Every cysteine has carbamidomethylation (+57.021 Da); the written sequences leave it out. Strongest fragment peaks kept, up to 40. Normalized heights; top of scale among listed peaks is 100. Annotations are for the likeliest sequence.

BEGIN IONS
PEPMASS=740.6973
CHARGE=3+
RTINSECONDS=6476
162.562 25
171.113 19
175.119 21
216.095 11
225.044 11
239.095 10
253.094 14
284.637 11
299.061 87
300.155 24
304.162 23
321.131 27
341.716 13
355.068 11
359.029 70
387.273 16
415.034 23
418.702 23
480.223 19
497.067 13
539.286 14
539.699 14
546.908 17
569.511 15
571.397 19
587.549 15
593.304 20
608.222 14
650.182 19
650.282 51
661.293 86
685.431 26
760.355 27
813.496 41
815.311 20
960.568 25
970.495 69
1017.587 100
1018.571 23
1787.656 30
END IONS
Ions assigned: {"175.119": "y1 +R", "304.162": "y2 +E", "661.293": "y6", "760.355": "y7 +V", "970.495": "y9 +PL", "253.094": "b2 +DH", "480.223": "b4 +IN", "593.304": "b5 +I"}
Best match: DHINIPGFAGNNPLVGANDER - good
Modified residues: none
Chemical formula: C95H146N30O32
Precursor error: -0.8 ppm
Matched intensity: 25%
Bonds covered: 8 of 20
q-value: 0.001
Source protein: Purine nucleoside phosphorylase (pnp5b, A0A6P6JNC3)
Location: 138-158
Residues the ladder does not order: D1-H2, I3-N4, P6-N12, P13-L14, G16-D19

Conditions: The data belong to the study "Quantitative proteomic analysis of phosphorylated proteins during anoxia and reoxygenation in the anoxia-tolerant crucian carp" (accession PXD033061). Sample from Carassius carassius. Sample conditions: material: brain; extract: phosphopeptides (TiO2 enrichment). Proteolytic enzyme: trypsin. Spectra were acquired on Q Exactive.